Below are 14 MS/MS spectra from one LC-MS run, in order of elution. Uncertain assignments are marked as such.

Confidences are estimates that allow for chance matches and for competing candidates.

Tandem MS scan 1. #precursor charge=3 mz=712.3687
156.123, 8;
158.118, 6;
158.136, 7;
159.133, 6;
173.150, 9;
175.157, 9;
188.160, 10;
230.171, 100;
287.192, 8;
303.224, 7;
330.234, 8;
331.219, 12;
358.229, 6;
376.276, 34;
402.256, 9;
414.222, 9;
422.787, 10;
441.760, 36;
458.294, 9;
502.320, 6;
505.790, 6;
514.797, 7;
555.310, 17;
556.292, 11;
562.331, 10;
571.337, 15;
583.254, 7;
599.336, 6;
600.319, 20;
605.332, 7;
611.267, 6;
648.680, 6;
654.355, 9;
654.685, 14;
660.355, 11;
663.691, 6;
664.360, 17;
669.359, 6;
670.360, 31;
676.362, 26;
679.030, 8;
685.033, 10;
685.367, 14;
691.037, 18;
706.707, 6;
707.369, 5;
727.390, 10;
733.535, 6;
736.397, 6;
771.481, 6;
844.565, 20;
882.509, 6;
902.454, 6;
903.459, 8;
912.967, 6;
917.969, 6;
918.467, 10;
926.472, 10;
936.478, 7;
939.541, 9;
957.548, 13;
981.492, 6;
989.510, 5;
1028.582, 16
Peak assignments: tag ion = 230.17, a1+ = 303.22, b1+ = 331.22, y1+ = 376.28, b2+ = 402.26, y3-H2O++ = 441.76, y5-H2O++ = 505.79, y5++ = 514.80, y6-H2O++ = 562.33, y6++ = 571.34, b4-CH4SO+ = 600.32, precursor-CH4SO+++ = 691.04, y9-H2O++ = 727.39, y2+ = 733.54, y9++ = 736.40, y3-H2O+ = 882.51, y4-H2O+ = 939.54, y4+ = 957.55, y5+ = 1028.58
Matches:
  (tmt)-TAM(ox)DNSEIAGEK(tmt)K(tmt) + a calcium ion in place of two protons (+37.947 Da) (site open)	90%
Source protein: MICOS complex subunit Mic60 (Immt, Q8CAQ8); Protein positions: 257-269

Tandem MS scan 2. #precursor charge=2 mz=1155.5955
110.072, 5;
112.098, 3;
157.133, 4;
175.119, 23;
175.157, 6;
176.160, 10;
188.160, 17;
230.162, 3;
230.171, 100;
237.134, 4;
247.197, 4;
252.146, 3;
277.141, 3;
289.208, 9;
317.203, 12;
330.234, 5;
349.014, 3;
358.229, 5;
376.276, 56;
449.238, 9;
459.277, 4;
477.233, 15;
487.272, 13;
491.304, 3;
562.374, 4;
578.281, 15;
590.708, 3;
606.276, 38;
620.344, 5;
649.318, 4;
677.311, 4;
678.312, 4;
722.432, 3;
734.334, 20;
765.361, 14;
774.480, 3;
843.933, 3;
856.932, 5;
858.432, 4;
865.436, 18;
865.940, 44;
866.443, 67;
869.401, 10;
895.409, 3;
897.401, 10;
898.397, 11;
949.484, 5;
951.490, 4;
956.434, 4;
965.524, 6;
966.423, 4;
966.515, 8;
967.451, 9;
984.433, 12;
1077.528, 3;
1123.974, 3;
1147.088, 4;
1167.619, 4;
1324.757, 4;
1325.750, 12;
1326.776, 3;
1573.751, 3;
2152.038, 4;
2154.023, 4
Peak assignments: tag ion = 230.17, a1+ = 289.21, b1+ = 317.20, y1+ = 376.28, a2+ = 449.24, b2+ = 477.23, y2+ = 491.30, a3+ = 578.28, b3+ = 606.28, y3+ = 620.34, a4+ = 649.32, b4+ = 677.31, b4+ isotope = 678.31, b5+ = 734.33, a6+ = 869.40, b6+ = 897.40, b6+ isotope = 898.40, int. PSYK(tmt)ED = 949.48, a7+ = 956.43, b7-H2O+ = 966.42, b7+ = 984.43, y7+ = 1324.76, y7+ isotope = 1325.75
Matches:
  (tmt)-SC(cam)EAGYSPSYK(tmt)EDK(tmt) isolated at M+2	99%
Source protein: Cathepsin B (Ctsb, P10605); Protein positions: 210-223

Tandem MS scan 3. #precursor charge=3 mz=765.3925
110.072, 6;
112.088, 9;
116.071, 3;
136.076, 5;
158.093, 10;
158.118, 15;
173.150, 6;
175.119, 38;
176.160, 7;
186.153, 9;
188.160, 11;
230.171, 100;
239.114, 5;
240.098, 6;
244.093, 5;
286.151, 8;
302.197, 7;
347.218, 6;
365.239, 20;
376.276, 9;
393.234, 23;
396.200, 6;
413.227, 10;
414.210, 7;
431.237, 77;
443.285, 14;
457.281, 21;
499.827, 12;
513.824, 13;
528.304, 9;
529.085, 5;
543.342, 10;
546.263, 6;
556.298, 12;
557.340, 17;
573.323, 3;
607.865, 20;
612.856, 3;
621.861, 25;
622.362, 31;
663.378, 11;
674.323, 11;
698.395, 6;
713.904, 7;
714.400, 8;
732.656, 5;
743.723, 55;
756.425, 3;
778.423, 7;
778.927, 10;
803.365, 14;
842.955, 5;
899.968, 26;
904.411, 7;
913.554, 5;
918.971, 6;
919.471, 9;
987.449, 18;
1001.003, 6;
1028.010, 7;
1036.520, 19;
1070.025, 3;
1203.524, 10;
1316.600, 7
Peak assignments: Imm-R-NH3 = 112.09, Imm-Y = 136.08, y1-NH3+ = 158.09, y1+ = 175.12, tag ion = 230.17, y2-NH3+ = 286.15, a1+ = 365.24, b1+ = 393.23, y3-H2O+ = 413.23, y3-NH3+ = 414.21, y3+ = 431.24, b3++ = 457.28, b4++ = 513.82, a2+ = 528.30, y4+ = 546.26, b2+ = 556.30, b5++ = 557.34, b6-H2O++ = 612.86, b6++ = 621.86, b6++ isotope = 622.36, y5+ = 674.32, precursor-CH4SO+++ = 743.72, y6+ = 803.37, y7+ = 904.41, b3+ = 913.55, y8-CH4SO+ = 987.45, y10-CH4SO+ = 1203.52
Matches:
  (tmt)-YYK(tmt)LSEM(ox)TEQDQQR isolated at M+1	99%
Source protein: Creatine kinase S-type, mitochondrial (Ckmt2, Q6P8J7); Protein positions: 207-220

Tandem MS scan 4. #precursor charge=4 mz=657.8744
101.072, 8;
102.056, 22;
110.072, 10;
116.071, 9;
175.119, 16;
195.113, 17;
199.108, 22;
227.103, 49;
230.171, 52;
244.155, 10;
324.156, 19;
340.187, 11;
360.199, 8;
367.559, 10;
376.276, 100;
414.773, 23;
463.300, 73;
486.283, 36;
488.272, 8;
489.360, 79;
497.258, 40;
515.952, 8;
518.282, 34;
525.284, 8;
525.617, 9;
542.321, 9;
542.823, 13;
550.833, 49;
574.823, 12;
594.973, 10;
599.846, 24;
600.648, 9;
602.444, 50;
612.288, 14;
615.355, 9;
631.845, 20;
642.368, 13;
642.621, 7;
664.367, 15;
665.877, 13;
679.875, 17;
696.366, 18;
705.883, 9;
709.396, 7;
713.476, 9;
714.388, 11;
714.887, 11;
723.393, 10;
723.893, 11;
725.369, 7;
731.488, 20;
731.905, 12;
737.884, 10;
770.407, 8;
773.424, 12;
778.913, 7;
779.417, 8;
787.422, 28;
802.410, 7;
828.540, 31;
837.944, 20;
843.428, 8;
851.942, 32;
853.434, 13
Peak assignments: Imm-Q = 101.07, Imm-E = 102.06, int. PP = 195.11, int. EP-CO = 199.11, int. EP = 227.10, tag ion = 230.17, int. EPP = 324.16, int. PEL = 340.19, b5+++ = 367.56, y1+ = 376.28, y5++ = 414.77, y6++ = 463.30, y2+ = 489.36, b9+++ = 525.28, b9+++ isotope = 525.62, b5-NH3++ = 542.32, b5-NH3++ isotope = 542.82, b5++ = 550.83, b11+++ = 600.65, y3+ = 602.44, b6++ = 615.36, b7++ = 679.88, y4-H2O+ = 713.48, b8-H2O++ = 714.39, b8-H2O++ isotope = 714.89, b8++ = 723.39, b8++ isotope = 723.89, y4+ = 731.49, b9-NH3++ = 778.91, b9-NH3++ isotope = 779.42, b9++ = 787.42, y5+ = 828.54, b10-NH3++ = 843.43, b10++ = 851.94
Matches:
  (tmt)-RK(tmt)NQDEESQEPPELLK(tmt) isolated at M+1	99%
Source protein: ATP-binding cassette sub-family F member 1 (Abcf1, Q6P542); Protein positions: 580-595

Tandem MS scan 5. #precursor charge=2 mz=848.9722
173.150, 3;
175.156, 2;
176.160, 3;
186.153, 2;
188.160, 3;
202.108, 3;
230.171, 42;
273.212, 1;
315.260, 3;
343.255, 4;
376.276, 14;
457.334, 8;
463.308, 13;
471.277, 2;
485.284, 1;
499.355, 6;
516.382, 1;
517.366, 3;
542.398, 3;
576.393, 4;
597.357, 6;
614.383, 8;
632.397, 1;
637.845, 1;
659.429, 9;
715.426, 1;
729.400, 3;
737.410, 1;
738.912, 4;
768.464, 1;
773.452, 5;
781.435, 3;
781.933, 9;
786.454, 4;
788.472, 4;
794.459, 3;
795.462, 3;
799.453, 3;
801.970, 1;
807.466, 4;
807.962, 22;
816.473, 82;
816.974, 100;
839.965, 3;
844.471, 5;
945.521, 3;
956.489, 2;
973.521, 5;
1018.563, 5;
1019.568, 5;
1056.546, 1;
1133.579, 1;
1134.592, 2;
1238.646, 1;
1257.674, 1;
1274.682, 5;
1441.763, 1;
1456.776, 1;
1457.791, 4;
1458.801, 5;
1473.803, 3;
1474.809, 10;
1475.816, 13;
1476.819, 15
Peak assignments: tag ion = 230.17, a1+ = 315.26, b1+ = 343.26, y1+ = 376.28, y2+ = 463.31, b2+ = 499.36, y3+ = 576.39, b3-NH3+ = 597.36, b3+ = 614.38, y4-CH4SO+ = 659.43, b4+ = 715.43, y5-CH4SO+ = 788.47, precursor-CH4SO++ = 816.47, precursor-CH4SO++ isotope = 816.97, precursor-NH3++ = 839.97, b5+ = 844.47, a6+ = 945.52, b6-NH3+ = 956.49, b6+ = 973.52, y7-CH4SO+ = 1018.56, y7-CH4SO+ isotope = 1019.57
Matches:
  (tmt)-LRDTEEM(ox)LSK(tmt) isolated at M+1	90%
Source protein: Charged multivesicular body protein 4b (Chmp4b, Q9D8B3); Protein positions: 29-38

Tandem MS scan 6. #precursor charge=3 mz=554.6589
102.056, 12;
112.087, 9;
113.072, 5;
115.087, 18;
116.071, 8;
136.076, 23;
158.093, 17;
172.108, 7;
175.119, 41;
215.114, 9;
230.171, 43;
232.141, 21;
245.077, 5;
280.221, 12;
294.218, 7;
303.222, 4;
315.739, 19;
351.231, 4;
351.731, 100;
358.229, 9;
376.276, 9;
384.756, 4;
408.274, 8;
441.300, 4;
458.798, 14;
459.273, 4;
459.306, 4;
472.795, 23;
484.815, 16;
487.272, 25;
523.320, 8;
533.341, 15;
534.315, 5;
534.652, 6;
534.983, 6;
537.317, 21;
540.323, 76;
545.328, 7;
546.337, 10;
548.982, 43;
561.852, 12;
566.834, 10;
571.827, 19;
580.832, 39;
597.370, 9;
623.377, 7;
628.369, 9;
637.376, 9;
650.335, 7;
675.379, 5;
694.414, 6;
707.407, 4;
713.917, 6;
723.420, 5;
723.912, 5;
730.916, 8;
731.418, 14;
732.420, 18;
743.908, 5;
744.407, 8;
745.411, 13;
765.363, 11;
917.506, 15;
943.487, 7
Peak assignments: Imm-E = 102.06, Imm-R-NH3 = 112.09, y1-NH3+ = 158.09, y1+ = 175.12, y2-NH3+ = 215.11, tag ion = 230.17, y2+ = 232.14, b1++ = 294.22, b2++ = 351.73, b3++ = 408.27, b4++ = 472.80, b5++ = 537.32, b6-H2O++ = 571.83, b6++ = 580.83, b7-H2O++ = 628.37, b7++ = 637.38
Matches:
  (tmt)-K(tmt)DLEESIRGR isolated at M+1	90%

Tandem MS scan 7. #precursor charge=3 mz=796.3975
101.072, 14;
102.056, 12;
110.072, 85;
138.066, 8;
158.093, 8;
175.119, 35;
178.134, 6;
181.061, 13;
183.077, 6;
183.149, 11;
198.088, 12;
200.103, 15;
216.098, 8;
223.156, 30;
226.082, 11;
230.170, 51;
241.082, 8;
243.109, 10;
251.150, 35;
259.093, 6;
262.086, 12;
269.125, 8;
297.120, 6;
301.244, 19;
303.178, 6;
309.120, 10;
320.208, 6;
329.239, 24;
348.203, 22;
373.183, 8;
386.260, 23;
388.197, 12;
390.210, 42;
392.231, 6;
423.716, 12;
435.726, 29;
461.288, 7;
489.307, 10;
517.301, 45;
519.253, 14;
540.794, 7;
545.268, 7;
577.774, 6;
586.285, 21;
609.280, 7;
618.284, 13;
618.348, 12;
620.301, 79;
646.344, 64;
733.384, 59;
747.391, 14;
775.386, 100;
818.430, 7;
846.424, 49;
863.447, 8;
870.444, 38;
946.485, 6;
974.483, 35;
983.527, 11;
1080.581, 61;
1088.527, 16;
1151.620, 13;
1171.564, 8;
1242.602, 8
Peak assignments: Imm-Q = 101.07, Imm-E = 102.06, Imm-H = 110.07, y1-NH3+ = 158.09, y1+ = 175.12, int. SQ-H2O = 198.09, int. AQ = 200.10, int. SQ = 216.10, int. LH-CO = 223.16, tag ion = 230.17, int. EE-H2O = 241.08, int. QN = 243.11, int. LH = 251.15, int. EE = 259.09, int. NM(ox) = 262.09, a1+ = 301.24, y2+ = 303.18, b1+ = 329.24, int. PLH = 348.20, y3-NH3+ = 373.18, b2+ = 386.26, y3+ = 390.21, y7++ = 435.73, int. PLHI = 461.29, a3+ = 489.31, b3+ = 517.30, y4+ = 519.25, y9++ = 540.79, a4+ = 618.35, y5+ = 620.30, b4+ = 646.34, y6+ = 733.38, a5+ = 747.39, b5+ = 775.39, a6+ = 818.43, b6+ = 846.42, y7+ = 870.44, a7+ = 946.49, b7+ = 974.48, y8+ = 983.53, y9+ = 1080.58, b8+ = 1088.53, y10+ = 1151.62, b9-CH4SO+ = 1171.56, b10-CH4SO+ = 1242.60
Matches:
  (tmt)-VGMEEAQNM(ox)APLHITESQR isolated at M+1	99%
Source protein: Cardiomyopathy-associated protein 5 (Cmya5, Q70KF4); Protein positions: 2119-2137

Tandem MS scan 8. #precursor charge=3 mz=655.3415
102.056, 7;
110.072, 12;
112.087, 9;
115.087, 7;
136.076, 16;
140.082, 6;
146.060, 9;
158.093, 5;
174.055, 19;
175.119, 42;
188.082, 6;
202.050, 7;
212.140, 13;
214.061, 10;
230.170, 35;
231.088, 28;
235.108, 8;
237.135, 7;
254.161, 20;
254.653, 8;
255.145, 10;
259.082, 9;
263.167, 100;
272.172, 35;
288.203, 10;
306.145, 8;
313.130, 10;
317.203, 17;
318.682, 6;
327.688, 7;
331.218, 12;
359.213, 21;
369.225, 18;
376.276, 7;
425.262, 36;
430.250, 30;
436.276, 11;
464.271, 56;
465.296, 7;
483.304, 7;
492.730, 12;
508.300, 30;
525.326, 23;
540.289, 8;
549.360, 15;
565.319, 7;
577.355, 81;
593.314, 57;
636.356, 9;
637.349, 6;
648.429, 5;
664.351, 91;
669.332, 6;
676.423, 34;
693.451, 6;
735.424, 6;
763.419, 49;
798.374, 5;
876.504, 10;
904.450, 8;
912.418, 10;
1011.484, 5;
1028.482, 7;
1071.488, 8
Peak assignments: Imm-E = 102.06, Imm-R-NH3 = 112.09, Imm-Y = 136.08, y1-NH3+ = 158.09, y1+ = 175.12, tag ion = 230.17, int. AY = 235.11, y2-H2O+ = 254.16, y4-NH3++ = 254.65, y2-NH3+ = 255.15, y4++ = 263.17, y2+ = 272.17, int. AYA = 306.15, y5-H2O++ = 318.68, y5++ = 327.69, a1+ = 331.22, b1+ = 359.21, b2+ = 430.25, y7-NH3++ = 492.73, y4-NH3+ = 508.30, y4+ = 525.33, a3+ = 565.32, b3+ = 593.31, y5-H2O+ = 636.36, b4+ = 664.35, a5+ = 735.42, b5+ = 763.42, b6+ = 876.50, y8-NH3+ = 1071.49
Matches:
  (tmt)-EAYAVLSW(diox)EEPRPR	70%

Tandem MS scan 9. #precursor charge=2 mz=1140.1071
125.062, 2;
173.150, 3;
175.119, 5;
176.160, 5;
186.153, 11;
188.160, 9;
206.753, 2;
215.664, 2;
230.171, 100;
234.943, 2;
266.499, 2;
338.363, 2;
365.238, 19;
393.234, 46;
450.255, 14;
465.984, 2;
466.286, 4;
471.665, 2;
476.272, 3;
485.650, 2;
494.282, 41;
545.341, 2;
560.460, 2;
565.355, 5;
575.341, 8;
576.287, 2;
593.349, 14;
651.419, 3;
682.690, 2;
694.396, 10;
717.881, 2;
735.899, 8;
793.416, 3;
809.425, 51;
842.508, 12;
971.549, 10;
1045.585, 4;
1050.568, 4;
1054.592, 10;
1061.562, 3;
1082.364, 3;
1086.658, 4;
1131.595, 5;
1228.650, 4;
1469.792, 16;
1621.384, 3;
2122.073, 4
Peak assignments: y1+ = 175.12, tag ion = 230.17, a1+ = 365.24, b1+ = 393.23, a2+ = 466.29, b2-H2O+ = 476.27, b2+ = 494.28, a3+ = 565.36, b3-H2O+ = 575.34, b3+ = 593.35, b4+ = 694.40, b5+ = 809.43, y4+ = 842.51, y5+ = 971.55, b7+ = 1050.57, y8+ = 1228.65, y10+ = 1469.79
Matches:
  (tmt)-YTVTDLQAGEEYK(tmt)FR isolated at M+1	90%
Source protein: Titin (Ttn, A2ASS6); Protein positions: 30102-30116

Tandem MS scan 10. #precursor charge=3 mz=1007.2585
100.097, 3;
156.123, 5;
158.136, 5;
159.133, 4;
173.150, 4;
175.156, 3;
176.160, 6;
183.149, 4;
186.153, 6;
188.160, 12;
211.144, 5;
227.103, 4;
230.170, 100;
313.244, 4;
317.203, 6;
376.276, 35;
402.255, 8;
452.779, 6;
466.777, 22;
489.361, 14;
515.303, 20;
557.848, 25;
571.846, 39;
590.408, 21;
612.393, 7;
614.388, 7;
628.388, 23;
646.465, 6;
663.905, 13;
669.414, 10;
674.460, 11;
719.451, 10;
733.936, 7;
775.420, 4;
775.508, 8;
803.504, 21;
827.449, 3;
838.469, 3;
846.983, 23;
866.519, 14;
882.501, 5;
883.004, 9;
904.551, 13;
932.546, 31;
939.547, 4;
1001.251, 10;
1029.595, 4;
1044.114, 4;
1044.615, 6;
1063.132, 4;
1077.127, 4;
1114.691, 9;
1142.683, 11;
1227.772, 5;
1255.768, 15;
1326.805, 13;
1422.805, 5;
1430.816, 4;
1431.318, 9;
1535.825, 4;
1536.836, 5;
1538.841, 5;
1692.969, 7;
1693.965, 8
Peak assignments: int. PL-CO = 183.15, int. PL = 211.14, int. EP = 227.10, tag ion = 230.17, b1+ = 317.20, y1+ = 376.28, b3++ = 402.26, b4++ = 466.78, y2+ = 489.36, b5++ = 515.30, b6++ = 571.85, y3+ = 590.41, y6++ = 612.39, b7++ = 628.39, a2+ = 646.47, b8++ = 663.91, y7++ = 669.41, b2+ = 674.46, y4+ = 719.45, y8++ = 733.94, a3+ = 775.51, b3+ = 803.50, int. PEENK(tmt) = 827.45, y10-NH3++ = 838.47, y10++ = 846.98, y5+ = 866.52, y11++ = 882.50, y11++ isotope = 883.00, a4+ = 904.55, b4+ = 932.55, precursor-NH3+++ = 1001.25, b5+ = 1029.60, y14++ = 1044.11, y14++ isotope = 1044.62, b13++ = 1077.13, a6+ = 1114.69, b6+ = 1142.68, a7+ = 1227.77, b7+ = 1255.77, b8+ = 1326.81, y10+ = 1692.97, y10+ isotope = 1693.97
Matches:
  (tmt)-SK(tmt)EEPLLAPEENK(tmt)FETLK(tmt) isolated at M+1	99%
Source protein: Protein phosphatase 1 regulatory subunit 3A (Ppp1r3a, Q99MR9); Protein positions: 263-280

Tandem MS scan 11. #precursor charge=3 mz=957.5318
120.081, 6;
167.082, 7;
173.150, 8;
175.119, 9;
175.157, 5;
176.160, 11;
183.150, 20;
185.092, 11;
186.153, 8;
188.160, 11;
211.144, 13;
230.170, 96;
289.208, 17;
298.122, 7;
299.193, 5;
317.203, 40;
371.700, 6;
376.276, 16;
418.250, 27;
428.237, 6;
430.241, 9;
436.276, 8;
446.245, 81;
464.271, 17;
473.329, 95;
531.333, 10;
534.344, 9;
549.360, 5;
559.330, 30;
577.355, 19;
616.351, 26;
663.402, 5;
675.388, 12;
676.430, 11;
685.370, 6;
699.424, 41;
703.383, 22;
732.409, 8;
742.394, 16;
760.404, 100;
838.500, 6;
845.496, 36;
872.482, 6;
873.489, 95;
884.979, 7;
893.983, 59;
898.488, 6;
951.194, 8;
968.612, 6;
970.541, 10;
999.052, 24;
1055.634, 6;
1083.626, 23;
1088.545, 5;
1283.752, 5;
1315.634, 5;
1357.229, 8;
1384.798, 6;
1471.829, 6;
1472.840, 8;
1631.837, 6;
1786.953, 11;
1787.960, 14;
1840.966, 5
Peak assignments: int. PS-H2O = 167.08, int. LP-CO = 183.15, int. PS = 185.09, int. LP = 211.14, tag ion = 230.17, a1+ = 289.21, b1+ = 317.20, y1+ = 376.28, a2+ = 418.25, b2-H2O+ = 428.24, b2+ = 446.25, y2+ = 473.33, a3+ = 531.33, y7++ = 534.34, b3+ = 559.33, b4+ = 616.35, a5+ = 675.39, b5-H2O+ = 685.37, y4+ = 699.42, b5+ = 703.38, a6+ = 732.41, b6-H2O+ = 742.39, b6+ = 760.40, y5-NH3+ = 838.50, a7+ = 845.50, b7+ = 873.49, y14-H2O++ = 884.98, y14++ = 893.98, precursor-H2O+++ = 951.19, y6+ = 968.61, b8+ = 970.54, y16++ = 999.05, a9+ = 1055.63, b9+ = 1083.63, y9+ = 1283.75, y10+ = 1384.80, y11+ = 1471.83, y11+ isotope = 1472.84, y14+ = 1786.95, y14+ isotope = 1787.96
Matches:
  (tmt)-SELGSGLPLPSMSTSEVLRPEPK(tmt) isolated at M+1	99%
Source protein: Cardiomyopathy-associated protein 5 (Cmya5, E9QLJ0); Protein positions: 1504-1526

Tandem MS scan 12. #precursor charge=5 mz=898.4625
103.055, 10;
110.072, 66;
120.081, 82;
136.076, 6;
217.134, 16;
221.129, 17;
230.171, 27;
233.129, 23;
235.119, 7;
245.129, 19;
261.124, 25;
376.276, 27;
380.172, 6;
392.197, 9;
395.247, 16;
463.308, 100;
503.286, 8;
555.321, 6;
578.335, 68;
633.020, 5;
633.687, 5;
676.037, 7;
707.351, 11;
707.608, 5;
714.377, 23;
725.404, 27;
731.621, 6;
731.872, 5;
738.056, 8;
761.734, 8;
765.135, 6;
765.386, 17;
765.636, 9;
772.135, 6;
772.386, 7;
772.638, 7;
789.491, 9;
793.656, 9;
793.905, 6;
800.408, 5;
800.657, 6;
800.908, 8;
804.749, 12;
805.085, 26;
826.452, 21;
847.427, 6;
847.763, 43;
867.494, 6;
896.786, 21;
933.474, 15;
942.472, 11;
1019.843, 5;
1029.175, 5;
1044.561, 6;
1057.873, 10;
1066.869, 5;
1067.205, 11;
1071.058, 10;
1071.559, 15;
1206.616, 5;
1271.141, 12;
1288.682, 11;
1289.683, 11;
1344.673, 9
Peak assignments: Imm-H = 110.07, Imm-F = 120.08, Imm-Y = 136.08, int. PF-CO = 217.13, tag ion = 230.17, int. PY-CO = 233.13, int. HP = 235.12, int. PF = 245.13, int. PY = 261.12, y1+ = 376.28, int. PFF = 392.20, b3++ = 395.25, y2+ = 463.31, b5++ = 503.29, y3+ = 578.34, b10+++ = 633.02, b11+++ = 676.04, b12+++ = 714.38, y4+ = 725.40, b13+++ = 738.06, b14+++ = 761.73, b3+ = 789.49, b15+++ = 804.75, b15+++ isotope = 805.09, y5+ = 826.45, b16+++ = 847.76, b9++ = 867.49, b17+++ = 896.79, b18+++ = 942.47, b20+++ = 1029.18, y7+ = 1044.56, b21+++ = 1066.87, b21+++ isotope = 1067.21, b12++ = 1071.06, b12++ isotope = 1071.56, b15++ = 1206.62, b16++ = 1271.14, y9+ = 1288.68, y9+ isotope = 1289.68, b17++ = 1344.67
Matches:
  (tmt)-SK(tmt)DSEHYK(tmt)AYEDAAEEFHPYIPFFATFDSK(tmt) isolated at M+2	99%
Source protein: Calsequestrin-1 (Casq1, O09165); Protein positions: 188-217

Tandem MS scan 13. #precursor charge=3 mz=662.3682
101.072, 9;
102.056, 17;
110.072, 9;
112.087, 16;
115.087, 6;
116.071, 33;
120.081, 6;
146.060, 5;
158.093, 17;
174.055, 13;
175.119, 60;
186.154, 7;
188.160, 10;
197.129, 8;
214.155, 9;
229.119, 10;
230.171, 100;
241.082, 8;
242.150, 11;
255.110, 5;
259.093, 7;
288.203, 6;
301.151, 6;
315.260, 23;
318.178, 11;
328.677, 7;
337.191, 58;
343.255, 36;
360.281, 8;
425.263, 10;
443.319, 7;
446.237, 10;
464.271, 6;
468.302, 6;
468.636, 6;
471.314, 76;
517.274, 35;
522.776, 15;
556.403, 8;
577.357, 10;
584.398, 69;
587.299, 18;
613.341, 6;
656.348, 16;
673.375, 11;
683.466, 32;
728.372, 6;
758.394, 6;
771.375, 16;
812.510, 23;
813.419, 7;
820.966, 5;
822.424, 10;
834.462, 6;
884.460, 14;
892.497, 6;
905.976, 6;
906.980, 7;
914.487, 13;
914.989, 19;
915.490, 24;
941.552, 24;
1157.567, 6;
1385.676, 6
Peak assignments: Imm-Q = 101.07, Imm-E = 102.06, Imm-R-NH3 = 112.09, y1-NH3+ = 158.09, y1+ = 175.12, int. QL-CO = 214.16, int. VE = 229.12, tag ion = 230.17, int. EE-H2O = 241.08, int. QL = 242.15, int. EE = 259.09, y2-NH3+ = 301.15, a1+ = 315.26, y2+ = 318.18, y5-NH3++ = 328.68, y5++ = 337.19, b1+ = 343.26, a2+ = 443.32, y3+ = 446.24, b2+ = 471.31, y4+ = 517.27, y8++ = 522.78, a3+ = 556.40, b3+ = 584.40, y9++ = 587.30, y5-NH3+ = 656.35, y5+ = 673.38, b4+ = 683.47, y6-NH3+ = 771.38, b5+ = 812.51, y13-NH3++ = 813.42, b12++ = 834.46, y7-NH3+ = 884.46, b6+ = 941.55
Matches:
  (tmt)-IQLVEEE(me)LDRAQE(me)R	90%

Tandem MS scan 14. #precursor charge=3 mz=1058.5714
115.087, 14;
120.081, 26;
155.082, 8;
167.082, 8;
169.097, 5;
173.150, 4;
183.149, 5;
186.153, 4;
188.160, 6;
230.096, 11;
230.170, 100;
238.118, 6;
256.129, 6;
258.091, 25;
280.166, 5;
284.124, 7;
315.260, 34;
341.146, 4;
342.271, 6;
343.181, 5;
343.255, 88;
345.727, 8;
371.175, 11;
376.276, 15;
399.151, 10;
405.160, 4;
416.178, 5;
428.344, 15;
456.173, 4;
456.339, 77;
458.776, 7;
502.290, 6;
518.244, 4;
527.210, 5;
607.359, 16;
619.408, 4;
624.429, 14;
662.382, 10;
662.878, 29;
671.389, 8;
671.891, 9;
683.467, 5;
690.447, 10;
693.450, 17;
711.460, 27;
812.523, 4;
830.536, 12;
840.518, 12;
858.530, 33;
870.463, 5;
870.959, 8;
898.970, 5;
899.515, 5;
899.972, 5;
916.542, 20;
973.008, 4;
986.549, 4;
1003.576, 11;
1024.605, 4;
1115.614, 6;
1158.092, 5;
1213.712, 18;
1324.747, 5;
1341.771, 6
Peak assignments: Imm-F = 120.08, int. GP = 155.08, int. PA = 169.10, int. PC(cam)-CO = 230.10, tag ion = 230.17, int. PAS-H2O = 238.12, int. PAS = 256.13, int. PC(cam) = 258.09, int. PGE = 284.12, a1+ = 315.26, int. DQP = 341.15, b1+ = 343.26, y4++ = 345.73, int. PC(cam)I = 371.18, y1+ = 376.28, int. PGED = 399.15, int. FPC(cam) = 405.16, a2+ = 428.34, b2+ = 456.34, y6++ = 458.78, y7++ = 502.29, int. FPC(cam)I = 518.24, int. PGEDQ = 527.21, y9++ = 607.36, y3+ = 619.41, b4+ = 624.43, y10-H2O++ = 662.38, y10-NH3++ = 662.88, y10++ = 671.39, y10++ isotope = 671.89, a5+ = 683.47, y4+ = 690.45, b5-H2O+ = 693.45, b5+ = 711.46, a6+ = 830.54, b6-H2O+ = 840.52, b6+ = 858.53, y14++ = 870.46, y14++ isotope = 870.96, y15++ = 898.97, y6-NH3+ = 899.52, y6+ = 916.54, y7-NH3+ = 986.55, y7+ = 1003.58, b8+ = 1115.61, y9+ = 1213.71, y10-NH3+ = 1324.75, y10+ = 1341.77
Matches:
  (tmt)-LLPASFPC(cam)IFGPGEDQPLSPEASRK(tmt) isolated at M+2	99%
Source protein: 5-oxoprolinase (Oplah, Q8K010); Protein positions: 401-425

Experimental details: Material from Mus musculus was analysed. Conditions of this sample: strain: C57BL/6 background; material: tibialis anterior muscle; health: mixed: healthy and Duchenne muscular dystrophy models; time: 16 weeks of age; multiplexed genotypes: wild type, mdx, mdx52 (3 mice each); fraction: IEF fraction 63. Digestion was done with trypsin. Acquisition details: instrument Q Exactive, fragmentation HCD.